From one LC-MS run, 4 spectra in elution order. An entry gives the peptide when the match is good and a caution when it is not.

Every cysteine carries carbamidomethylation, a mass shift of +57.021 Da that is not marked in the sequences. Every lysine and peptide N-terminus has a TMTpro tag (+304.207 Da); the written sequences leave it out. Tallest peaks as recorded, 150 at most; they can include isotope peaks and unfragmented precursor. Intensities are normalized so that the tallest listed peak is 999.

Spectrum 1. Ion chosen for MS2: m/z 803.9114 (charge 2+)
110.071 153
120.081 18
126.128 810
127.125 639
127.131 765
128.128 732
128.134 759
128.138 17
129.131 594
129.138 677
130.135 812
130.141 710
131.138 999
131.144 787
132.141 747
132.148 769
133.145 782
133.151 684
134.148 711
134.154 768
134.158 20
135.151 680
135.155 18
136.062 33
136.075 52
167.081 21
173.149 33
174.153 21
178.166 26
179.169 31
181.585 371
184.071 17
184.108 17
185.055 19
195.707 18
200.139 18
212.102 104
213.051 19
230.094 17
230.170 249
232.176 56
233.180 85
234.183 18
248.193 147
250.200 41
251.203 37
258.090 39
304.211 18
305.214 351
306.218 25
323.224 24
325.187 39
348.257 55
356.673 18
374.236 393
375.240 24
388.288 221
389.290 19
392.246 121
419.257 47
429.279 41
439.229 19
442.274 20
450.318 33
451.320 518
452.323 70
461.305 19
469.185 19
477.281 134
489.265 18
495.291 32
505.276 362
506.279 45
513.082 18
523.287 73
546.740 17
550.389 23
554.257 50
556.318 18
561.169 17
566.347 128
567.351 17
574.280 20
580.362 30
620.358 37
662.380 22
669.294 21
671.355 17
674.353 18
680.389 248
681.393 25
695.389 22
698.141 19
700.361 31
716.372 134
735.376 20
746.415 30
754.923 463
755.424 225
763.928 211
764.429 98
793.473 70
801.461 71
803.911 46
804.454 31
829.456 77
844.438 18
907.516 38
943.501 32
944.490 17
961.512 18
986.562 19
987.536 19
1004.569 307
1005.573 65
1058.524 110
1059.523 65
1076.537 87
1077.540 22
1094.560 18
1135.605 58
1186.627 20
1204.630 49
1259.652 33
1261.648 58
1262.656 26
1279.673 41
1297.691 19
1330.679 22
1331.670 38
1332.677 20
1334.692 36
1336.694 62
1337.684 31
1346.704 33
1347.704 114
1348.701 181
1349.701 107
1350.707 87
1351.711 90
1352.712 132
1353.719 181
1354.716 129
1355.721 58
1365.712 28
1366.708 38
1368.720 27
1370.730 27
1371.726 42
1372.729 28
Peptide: S(+79.97)MPNINDK - 99%
PTMs: phosphorylation on S1 | Order not shown by the fragments: none
Peak labels:
- reporter, 126.13
- reporter, 127.13
- reporter, 127.13
- reporter, 128.13
- reporter, 128.13
- reporter, 128.14
- reporter, 129.13
- reporter, 129.14
- reporter, 130.14
- reporter, 130.14
- reporter, 131.14
- reporter, 131.14
- reporter, 132.14
- reporter, 132.15
- reporter, 133.15
- reporter, 133.15
- reporter, 134.15
- reporter, 134.15
- reporter, 134.16
- reporter, 135.15
- reporter, 135.16
- tag ion, 305.21
- tag ion 13C, 306.22
- int. PNI, 325.19
- int. PNIN, 439.23
- y1, 451.32
- y1 13C, 452.32
- b2-H3PO4, 505.28
- b2-H3PO4 13C, 506.28
- int. PNIND, 554.26
- y2, 566.35
- y2 13C, 567.35
- y3-H2O, 662.38
- y3, 680.39
- y3 13C, 681.39
- b4-H3PO4, 716.37
- precursor-H3PO4²⁺, 754.92
- precursor-H3PO4²⁺ 13C, 755.42
- y4, 793.47
- precursor²⁺, 803.91
- b5-H3PO4, 829.46
- y5, 907.52
- b6-H3PO4, 943.50
- y6-H2O, 986.56
- y6-NH3, 987.54
- y6, 1004.57
- y6 13C, 1005.57
- b7-H3PO4, 1058.52
- b7-H3PO4 13C, 1059.52
- y7, 1135.61

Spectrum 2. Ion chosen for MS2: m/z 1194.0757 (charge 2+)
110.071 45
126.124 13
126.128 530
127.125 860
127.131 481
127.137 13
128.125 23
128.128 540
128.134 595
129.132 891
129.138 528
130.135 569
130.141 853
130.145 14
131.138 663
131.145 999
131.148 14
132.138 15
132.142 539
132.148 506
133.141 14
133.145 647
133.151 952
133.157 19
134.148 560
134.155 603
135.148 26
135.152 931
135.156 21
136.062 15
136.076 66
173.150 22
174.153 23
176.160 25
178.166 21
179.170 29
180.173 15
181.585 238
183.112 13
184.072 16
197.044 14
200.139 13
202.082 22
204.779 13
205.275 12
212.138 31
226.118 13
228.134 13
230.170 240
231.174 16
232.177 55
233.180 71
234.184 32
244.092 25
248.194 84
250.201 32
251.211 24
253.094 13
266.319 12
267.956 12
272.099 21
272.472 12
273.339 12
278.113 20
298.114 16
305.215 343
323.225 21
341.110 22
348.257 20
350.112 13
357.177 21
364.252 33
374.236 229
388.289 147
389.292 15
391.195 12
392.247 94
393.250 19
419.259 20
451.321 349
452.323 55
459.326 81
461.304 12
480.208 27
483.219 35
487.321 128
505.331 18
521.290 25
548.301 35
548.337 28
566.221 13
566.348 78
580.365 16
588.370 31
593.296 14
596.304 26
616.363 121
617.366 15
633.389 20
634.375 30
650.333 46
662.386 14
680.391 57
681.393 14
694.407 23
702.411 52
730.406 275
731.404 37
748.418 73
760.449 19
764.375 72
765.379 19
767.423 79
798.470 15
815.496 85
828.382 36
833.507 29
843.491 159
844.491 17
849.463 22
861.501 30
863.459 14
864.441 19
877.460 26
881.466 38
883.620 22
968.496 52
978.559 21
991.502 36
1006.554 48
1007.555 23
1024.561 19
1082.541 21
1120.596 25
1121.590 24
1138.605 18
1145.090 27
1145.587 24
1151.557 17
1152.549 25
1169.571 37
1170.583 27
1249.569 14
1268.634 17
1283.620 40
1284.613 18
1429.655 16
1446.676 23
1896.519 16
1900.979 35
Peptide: S(+79.97)IENIYNSNSNSNDK - 99%
PTMs: phosphorylation on S1 | Protein match: Uncharacterized protein (PF3D7_1451200, Q8IKW4) | Protein positions: 767-781 | Order not shown by the fragments: S1-N4
Peak labels:
- reporter, 126.12
- reporter, 126.13
- reporter, 127.13
- reporter, 127.13
- reporter, 127.14
- reporter, 128.13
- reporter, 128.13
- reporter, 128.13
- reporter, 129.13
- reporter, 129.14
- reporter, 130.14
- reporter, 130.14
- reporter, 130.15
- reporter, 131.14
- reporter, 131.15
- reporter, 131.15
- reporter, 132.14
- reporter, 132.14
- reporter, 132.15
- reporter, 133.14
- reporter, 133.15
- reporter, 133.15
- reporter, 133.16
- reporter, 134.15
- reporter, 134.16
- reporter, 135.15
- reporter, 135.15
- reporter, 135.16
- imm(Y), 136.08
- tag ion, 305.22
- int. IEN, 357.18
- int. NIY, 391.20
- y1, 451.32
- y1 13C, 452.32
- b2-H3PO4, 487.32
- y2-H2O, 548.34
- y2, 566.35
- b3-H3PO4, 616.36
- b3-H3PO4 13C, 617.37
- y3-H2O, 662.39
- y3, 680.39
- y3 13C, 681.39
- b4-H3PO4, 730.41
- b4-H3PO4 13C, 731.40
- y4, 767.42
- b4, 828.38
- b5-H3PO4, 843.49
- b5-H3PO4 13C, 844.49
- y5-H2O, 863.46
- y5-NH3, 864.44
- y5, 881.47
- y6, 968.50
- b6-H3PO4, 1006.55
- b6-H3PO4 13C, 1007.56
- y7, 1082.54
- b7-H3PO4, 1120.60
- b7-H3PO4 13C, 1121.59
- precursor-H3PO4²⁺, 1145.09
- precursor-H3PO4²⁺ 13C, 1145.59
- y8-H2O, 1151.56
- y8-NH3, 1152.55
- y8, 1169.57
- y8 13C, 1170.58
- y9, 1283.62
- y9 13C, 1284.61
- y10-NH3, 1429.66
- y10, 1446.68

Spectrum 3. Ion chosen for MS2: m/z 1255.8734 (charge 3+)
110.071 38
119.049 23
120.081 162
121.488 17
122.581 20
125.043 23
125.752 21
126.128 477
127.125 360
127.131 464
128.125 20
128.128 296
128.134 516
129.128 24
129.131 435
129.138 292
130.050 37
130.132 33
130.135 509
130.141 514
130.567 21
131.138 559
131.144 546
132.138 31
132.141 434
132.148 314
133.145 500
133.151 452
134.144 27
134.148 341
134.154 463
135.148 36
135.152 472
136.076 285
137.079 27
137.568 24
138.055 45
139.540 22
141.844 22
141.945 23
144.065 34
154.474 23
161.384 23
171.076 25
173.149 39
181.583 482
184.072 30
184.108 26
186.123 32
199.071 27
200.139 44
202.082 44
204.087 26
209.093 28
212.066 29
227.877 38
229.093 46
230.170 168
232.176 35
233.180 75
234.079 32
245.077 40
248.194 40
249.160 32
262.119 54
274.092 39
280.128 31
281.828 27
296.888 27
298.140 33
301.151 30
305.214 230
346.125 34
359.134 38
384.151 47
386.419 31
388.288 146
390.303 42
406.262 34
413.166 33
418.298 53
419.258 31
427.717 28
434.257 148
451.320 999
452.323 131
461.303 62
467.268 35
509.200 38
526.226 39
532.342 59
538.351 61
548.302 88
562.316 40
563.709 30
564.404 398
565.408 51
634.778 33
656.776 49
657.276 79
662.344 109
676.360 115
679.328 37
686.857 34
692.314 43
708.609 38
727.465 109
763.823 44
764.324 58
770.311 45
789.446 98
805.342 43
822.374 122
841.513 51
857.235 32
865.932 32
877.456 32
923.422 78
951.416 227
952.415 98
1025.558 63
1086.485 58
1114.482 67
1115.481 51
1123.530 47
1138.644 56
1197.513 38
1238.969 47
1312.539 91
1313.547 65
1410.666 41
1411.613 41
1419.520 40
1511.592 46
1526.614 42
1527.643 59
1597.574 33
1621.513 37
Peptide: ENNCEYT(+79.97)DVDETSNVFNNLS(+79.97)DNYIK - 98%
PTMs: phosphorylation on T7 and phosphorylation on S20 | Protein match: J domain-containing protein (PF3D7_1142100, Q8IHU4) | Protein positions: 488-512 | Order not shown by the fragments: T7-L19, S20-D21
Peak labels:
- imm(F), 120.08
- reporter, 126.13
- reporter, 127.13
- reporter, 127.13
- reporter, 128.13
- reporter, 128.13
- reporter, 128.13
- reporter, 129.13
- reporter, 129.13
- reporter, 129.14
- reporter, 130.13
- reporter, 130.14
- reporter, 130.14
- reporter, 131.14
- reporter, 131.14
- reporter, 132.14
- reporter, 132.14
- reporter, 132.15
- reporter, 133.15
- reporter, 133.15
- reporter, 134.14
- reporter, 134.15
- reporter, 134.15
- reporter, 135.15
- reporter, 135.15
- imm(Y), 136.08
- imm(Y) 13C, 137.08
- int. SN-H2O, 184.07
- int. SN, 202.08
- int. NN, 229.09
- int. DE, 245.08
- int. FN, 262.12
- int. SNV, 301.15
- tag ion, 305.21
- int. DET, 346.13
- a1, 406.26
- b1, 434.26
- y1, 451.32
- y1 13C, 452.32
- b2, 548.30
- y2, 564.40
- y2 13C, 565.41
- b3, 662.34
- y3, 727.47
- b4-NH3, 805.34
- b4, 822.37
- y4, 841.51
- a5, 923.42
- b5, 951.42
- b5 13C, 952.42
- y6-H3PO4, 1025.56
- a6, 1086.49
- b6, 1114.48
- b6 13C, 1115.48
- y6, 1123.53
- y7-H3PO4, 1138.64
- b7-H3PO4, 1197.51
- b8-H3PO4, 1312.54
- b8-H3PO4 13C, 1313.55
- b9-H3PO4, 1411.61

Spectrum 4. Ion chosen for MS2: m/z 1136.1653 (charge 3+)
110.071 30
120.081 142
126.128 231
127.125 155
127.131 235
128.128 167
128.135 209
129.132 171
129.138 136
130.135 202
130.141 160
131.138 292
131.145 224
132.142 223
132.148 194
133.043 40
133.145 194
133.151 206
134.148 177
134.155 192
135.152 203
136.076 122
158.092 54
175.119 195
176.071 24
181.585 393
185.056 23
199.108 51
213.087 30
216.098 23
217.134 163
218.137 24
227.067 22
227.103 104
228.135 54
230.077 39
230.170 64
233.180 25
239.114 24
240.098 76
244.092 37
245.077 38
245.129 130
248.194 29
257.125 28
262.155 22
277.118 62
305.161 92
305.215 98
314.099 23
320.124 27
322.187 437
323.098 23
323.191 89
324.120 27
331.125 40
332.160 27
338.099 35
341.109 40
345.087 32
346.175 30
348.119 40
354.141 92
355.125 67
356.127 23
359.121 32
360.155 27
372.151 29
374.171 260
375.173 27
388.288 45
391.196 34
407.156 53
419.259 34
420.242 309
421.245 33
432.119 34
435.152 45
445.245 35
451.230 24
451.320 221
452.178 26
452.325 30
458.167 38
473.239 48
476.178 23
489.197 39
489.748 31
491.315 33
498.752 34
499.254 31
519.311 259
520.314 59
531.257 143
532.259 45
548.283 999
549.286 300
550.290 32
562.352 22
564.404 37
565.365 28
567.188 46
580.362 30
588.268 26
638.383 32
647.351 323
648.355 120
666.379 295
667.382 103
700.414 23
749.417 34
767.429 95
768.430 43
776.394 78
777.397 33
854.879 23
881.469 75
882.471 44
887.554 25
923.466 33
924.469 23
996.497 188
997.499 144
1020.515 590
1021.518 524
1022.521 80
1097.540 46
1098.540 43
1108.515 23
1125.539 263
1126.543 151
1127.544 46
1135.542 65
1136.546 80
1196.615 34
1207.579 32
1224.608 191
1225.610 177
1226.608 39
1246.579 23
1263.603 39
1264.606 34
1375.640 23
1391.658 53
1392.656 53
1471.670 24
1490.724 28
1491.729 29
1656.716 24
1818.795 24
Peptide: DVFTNDEVCSDS(+79.97)YVQQDPFEVPEFR - 75%; alternatively DVFTNDEVCSDSY(+79.97)VQQDPFEVPEFR - 15%; alternatively DVFTNDEVCS(+79.97)DSYVQQDPFEVPEFR - 10%
The doubt is over which residue is modified.
Protein match: Translationally-controlled tumor protein homolog (TCTP, Q8I3Z5) | Protein positions: 6-30
Peak labels for the leading candidate:
- imm(F), 120.08
- reporter, 126.13
- reporter, 127.13
- reporter, 127.13
- reporter, 128.13
- reporter, 128.14
- reporter, 129.13
- reporter, 129.14
- reporter, 130.14
- reporter, 130.14
- reporter, 131.14
- reporter, 131.15
- reporter, 132.14
- reporter, 132.15
- imm(C(cam)), 133.04
- reporter, 133.15
- reporter, 133.15
- reporter, 134.15
- reporter, 134.16
- reporter, 135.15
- imm(Y), 136.08
- y1-NH3, 158.09
- y1, 175.12
- int. PE-CO, 199.11
- int. DP, 213.09
- int. TN, 216.10
- int. PF-CO, 217.13
- int. PF-CO 13C, 218.14
- int. DE-H2O, 227.07
- int. PE, 227.10
- int. VQ, 228.14
- int. ND, 230.08
- int. QD, 244.09
- int. DE, 245.08
- int. PF, 245.13
- int. QQ, 257.13
- int. FE, 277.12
- y2-NH3, 305.16
- tag ion, 305.22
- y2, 322.19
- y2 13C, 323.19
- int. TND, 331.13
- int. NDE-H2O, 341.11
- int. NDE, 359.12
- int. DPF, 360.16
- int. QQD, 372.15
- int. PFE, 374.17
- int. PFE 13C, 375.17
- int. YVQ, 391.20
- b1, 420.24
- b1 13C, 421.25
- y3, 451.23
- int. PFEV, 473.24
- int. EVCS, 476.18
- int. DPFE, 489.20
- a2, 491.32
- b2, 519.31
- b2 13C, 520.31
- y4-NH3, 531.26
- y4-NH3 13C, 532.26
- y4, 548.28
- y4 13C, 549.29
- y4 13C2, 550.29
- a3, 638.38
- y5, 647.35
- y5 13C, 648.36
- b3, 666.38
- b3 13C, 667.38
- b4-H2O, 749.42
- b4, 767.43
- b4 13C, 768.43
- y6, 776.39
- y6 13C, 777.40
- b5, 881.47
- b5 13C, 882.47
- y7, 923.47
- y7 13C, 924.47
- b6, 996.50
- b6 13C, 997.50
- y8, 1020.52
- y8 13C, 1021.52
- y8 13C2, 1022.52
- a7, 1097.54
- a7 13C, 1098.54
- b7-NH3, 1108.52
- b7, 1125.54
- b7 13C, 1126.54
- b7 13C2, 1127.54
- a8, 1196.62
- b8-NH3, 1207.58
- b8, 1224.61
- b8 13C, 1225.61
- b8 13C2, 1226.61
- y10-NH3, 1246.58
- y10, 1263.60
- y10 13C, 1264.61
- y11, 1391.66
- y11 13C, 1392.66
- b10, 1471.67
- y12, 1490.72
- y12 13C, 1491.73
- b13-H3PO4, 1818.80

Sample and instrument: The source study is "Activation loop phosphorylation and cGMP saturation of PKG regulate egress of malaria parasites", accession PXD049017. The biological material was derived from Plasmodium falciparum 3D7. Sample conditions: strain: 3D7; material: schizonts; treatment: compound 2 for 2 h then washout for 15 min; extract: phosphopeptides (SMOAC TiO2 and Fe-NTA), high pH reversed-phase fraction; tmt mix: PKG-GFP control, pkg T695A and pkg T695E lines (rapamycin treated), 3 biological x 2 technical replicates; fraction: 4. The digestion used trypsin. Instrument and fragmentation method: Orbitrap Eclipse, HCD.